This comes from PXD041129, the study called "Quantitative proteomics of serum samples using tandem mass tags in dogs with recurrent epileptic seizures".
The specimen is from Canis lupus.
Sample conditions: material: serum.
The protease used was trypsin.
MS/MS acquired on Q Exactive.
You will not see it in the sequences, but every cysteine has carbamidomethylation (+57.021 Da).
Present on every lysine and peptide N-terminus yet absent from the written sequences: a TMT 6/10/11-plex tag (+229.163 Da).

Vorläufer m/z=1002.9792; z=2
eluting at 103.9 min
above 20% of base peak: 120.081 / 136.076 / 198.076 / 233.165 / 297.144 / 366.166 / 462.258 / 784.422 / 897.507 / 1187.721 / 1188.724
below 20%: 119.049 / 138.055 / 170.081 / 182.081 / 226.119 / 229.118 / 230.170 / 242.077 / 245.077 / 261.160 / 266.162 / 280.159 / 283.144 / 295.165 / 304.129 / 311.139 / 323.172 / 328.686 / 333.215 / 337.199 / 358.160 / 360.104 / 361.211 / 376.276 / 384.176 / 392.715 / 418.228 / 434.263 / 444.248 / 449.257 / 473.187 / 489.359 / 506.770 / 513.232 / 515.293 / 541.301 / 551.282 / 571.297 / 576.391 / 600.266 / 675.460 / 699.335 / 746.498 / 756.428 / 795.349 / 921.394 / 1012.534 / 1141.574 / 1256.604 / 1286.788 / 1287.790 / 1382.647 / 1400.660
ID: MTPPQLDEDGSYFLY
Confidence: secure
Elemental formula: C89[13C]4H134N17[15N]O29S; Monoisotopic mass: 2003.9389 Da; Precursor error: +2.4 ppm; Intensity explained: 46%; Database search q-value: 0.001; Observed mass: 2003.944 Da; Specificity: one end was not made by the enzyme
Labelled peaks: 182.081 -> y1, 295.165 -> y2, 361.211 -> b1, 462.258 -> b2, 784.422 -> b5, 897.507 -> b6, 1012.534 -> b7, 1141.574 -> b8, 1256.604 -> b9, 1400.660 -> b11, 444.248 -> b2-18, 541.301 -> b3-18, 1382.647 -> b11-18, 333.215 -> a1, 434.263 -> a2, 756.428 -> a5, 323.172 -> int. PPQ, 358.160 -> int. LDE, 360.104 -> int. DED, 473.187 -> int. LDED, 551.282 -> int. PPQLD, 120.081 -> immonium F, 136.076 -> immonium Y, 230.170 -> intact tag